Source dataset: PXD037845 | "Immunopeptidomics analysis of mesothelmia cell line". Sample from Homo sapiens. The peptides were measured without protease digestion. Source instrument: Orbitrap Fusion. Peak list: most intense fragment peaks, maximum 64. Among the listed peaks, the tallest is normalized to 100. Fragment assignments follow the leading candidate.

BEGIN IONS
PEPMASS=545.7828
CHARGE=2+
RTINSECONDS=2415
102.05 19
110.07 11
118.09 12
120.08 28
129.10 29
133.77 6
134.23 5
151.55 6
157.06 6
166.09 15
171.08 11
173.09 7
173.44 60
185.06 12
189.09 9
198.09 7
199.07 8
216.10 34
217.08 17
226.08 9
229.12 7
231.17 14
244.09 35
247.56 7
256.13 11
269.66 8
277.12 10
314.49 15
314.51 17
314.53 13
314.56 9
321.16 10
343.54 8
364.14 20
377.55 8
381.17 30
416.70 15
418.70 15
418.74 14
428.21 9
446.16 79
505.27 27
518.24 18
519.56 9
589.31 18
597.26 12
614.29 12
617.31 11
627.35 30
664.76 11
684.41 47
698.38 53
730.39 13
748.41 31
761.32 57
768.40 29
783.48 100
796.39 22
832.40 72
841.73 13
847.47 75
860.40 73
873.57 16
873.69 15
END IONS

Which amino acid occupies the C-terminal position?
Valine, V.

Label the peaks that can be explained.
102.05 (imm. E); 118.09 (y1); 216.10 (a2); 226.08 (b2-H2O); 231.17 (y2); 244.09 (b2); 381.17 (b6²⁺); 518.24 (internal VDRM(ox)); 597.26 (b5-NH3); 614.29 (b5); 684.41 (y6-CH4SO); 730.39 (y6-H2O); 748.41 (y6); 761.32 (b6); 783.48 (y7-CH4SO); 796.39 (b7-CH4SO); 832.40 (a7); 847.47 (y7); 860.40 (b7)

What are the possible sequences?
NEVDRM(ox)VLV, 99%

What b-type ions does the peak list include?
b2, b5, b6 and b7.

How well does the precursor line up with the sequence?
Theoretical m/z 545.7817; mass error +2.0 ppm.

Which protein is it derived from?
Ribose-phosphate pyrophosphokinase 1 (PRPS1, P60891), residues 200 to 208 (not unique: other genes encoding it, 1).